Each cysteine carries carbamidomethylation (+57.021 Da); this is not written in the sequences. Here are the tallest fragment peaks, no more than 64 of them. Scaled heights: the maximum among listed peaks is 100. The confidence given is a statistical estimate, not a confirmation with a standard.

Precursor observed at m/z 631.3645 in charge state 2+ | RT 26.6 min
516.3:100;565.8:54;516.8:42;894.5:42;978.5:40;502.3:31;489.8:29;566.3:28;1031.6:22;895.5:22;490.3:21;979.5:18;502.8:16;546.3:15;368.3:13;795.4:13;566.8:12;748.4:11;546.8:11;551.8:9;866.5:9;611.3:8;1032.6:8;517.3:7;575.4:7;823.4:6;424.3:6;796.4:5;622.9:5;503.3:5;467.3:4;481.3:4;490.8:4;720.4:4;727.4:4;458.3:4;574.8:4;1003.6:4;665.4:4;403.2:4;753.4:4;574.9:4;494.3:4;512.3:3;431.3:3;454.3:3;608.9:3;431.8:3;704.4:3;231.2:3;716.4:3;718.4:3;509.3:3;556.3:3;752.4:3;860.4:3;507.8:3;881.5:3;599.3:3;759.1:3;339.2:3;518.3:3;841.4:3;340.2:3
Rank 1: GLLPEREVHVL
Probability correct: 0.99
Lower-ranked matches: -
Modified residues: none | Chemical formula: C57H96N16O16 | Calculated monoisotopic mass: 1260.7190 Da | Bonds covered: 8 of 10 | Protein match: Phosducin (PDC, P20941) | Location: 225-235 | Neutral mass: 1260.714 Da
Matched peaks:
516.3:100 <b9^2>;565.8:54 <b10^2>;516.8:42 <unknown>;894.5:42 <b8>;978.5:40 <y8>;502.3:31 <unknown>;489.8:29 <y8^2>;566.3:28 <unknown>;1031.6:22 <b9>;895.5:22 <b8 isotope>;490.3:21 <unknown>;979.5:18 <y8 isotope>;502.8:16 <unknown>;546.3:15 <y9^2>;368.3:13 <y3>;795.4:13 <b7>;566.8:12 <unknown>;748.4:11 <unknown>;546.8:11 <unknown>;551.8:9 <unknown>;866.5:9 <a8>;611.3:8 <unknown>;1032.6:8 <b9 isotope>;517.3:7 <unknown>;575.4:7 <unknown>;823.4:6 <unknown>;424.3:6 <unknown>;796.4:5 <b7 isotope>;622.9:5 <unknown>;503.3:5 <unknown>;467.3:4 <y4>;481.3:4 <unknown>;490.8:4 <unknown>;720.4:4 <unknown>;727.4:4 <unknown>;458.3:4 <unknown>;574.8:4 <unknown>;1003.6:4 <a9>;665.4:4 <unknown>;403.2:4 <unknown>;753.4:4 <unknown>;574.9:4 <unknown>;494.3:4 <unknown>;512.3:3 <unknown>;431.3:3 <unknown>;454.3:3 <unknown>;608.9:3 <unknown>;431.8:3 <unknown>;704.4:3 <unknown>;231.2:3 <y2>;716.4:3 <unknown>;718.4:3 <unknown>;509.3:3 <unknown>;556.3:3 <unknown>;752.4:3 <y6>;860.4:3 <unknown>;507.8:3 <unknown>;881.5:3 <y7>;599.3:3 <unknown>;759.1:3 <unknown>;339.2:3 <unknown>;518.3:3 <unknown>;841.4:3 <unknown>;340.2:3 <unknown>

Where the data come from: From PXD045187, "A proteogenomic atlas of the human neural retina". Sample: Homo sapiens. The sample: material: neural retina; clinical group: healthy (no visual impairment). The protein sample was treated with chymotrypsin for digestion. The instrument was timsTOF Pro 2. MS2 resolution: low (0.5 m/z tolerance).